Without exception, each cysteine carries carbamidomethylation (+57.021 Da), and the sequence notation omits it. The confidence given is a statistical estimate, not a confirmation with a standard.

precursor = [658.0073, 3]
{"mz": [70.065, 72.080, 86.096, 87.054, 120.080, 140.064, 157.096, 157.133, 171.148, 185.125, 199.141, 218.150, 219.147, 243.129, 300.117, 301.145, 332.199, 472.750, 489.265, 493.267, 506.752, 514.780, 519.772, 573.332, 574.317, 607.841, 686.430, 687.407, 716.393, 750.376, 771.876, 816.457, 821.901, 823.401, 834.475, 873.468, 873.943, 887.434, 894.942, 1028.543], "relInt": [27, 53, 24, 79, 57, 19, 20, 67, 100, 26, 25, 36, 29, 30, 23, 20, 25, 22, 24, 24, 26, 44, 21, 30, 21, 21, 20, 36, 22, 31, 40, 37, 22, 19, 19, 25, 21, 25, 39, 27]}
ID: VVGAFLEGGNPDENK[Carbamyl]AIAK
Match confidence: 0.30
Also possible: none in contention
Peaks accounted for:
| m/z | ion |
|---|---|
| 171.15 | a_2 |
| 87.05 | N immonium |
| 120.08 | F immonium |
| 72.08 | V immonium |
| 514.78 | y_9++ |
| 816.46 | y_7 |
| 218.15 | y_2 |
| 687.41 | y_6 |
| 1028.54 | y_9 |
| 70.07 | P immonium |
| 199.14 | b_2 |
| 887.43 | y_17++ |
| 86.10 | L/I immonium |
| 716.39 | b_7 |
| 157.10 | int(VG) |
| 823.40 | y_15++ |

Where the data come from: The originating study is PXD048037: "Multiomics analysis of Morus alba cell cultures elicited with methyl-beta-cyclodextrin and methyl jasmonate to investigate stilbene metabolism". The sample comes from Morus alba. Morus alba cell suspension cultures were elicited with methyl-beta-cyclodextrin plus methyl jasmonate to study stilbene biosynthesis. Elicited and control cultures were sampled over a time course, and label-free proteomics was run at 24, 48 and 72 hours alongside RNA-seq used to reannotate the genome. The sample: material: suspension culture cells; extract: total protein, phenol extraction, tryptic digest. Digestion of the proteins employed trypsin. Instrument used: 6550 iFunnel Q-TOF LC/MS. Fragmentation used: CID.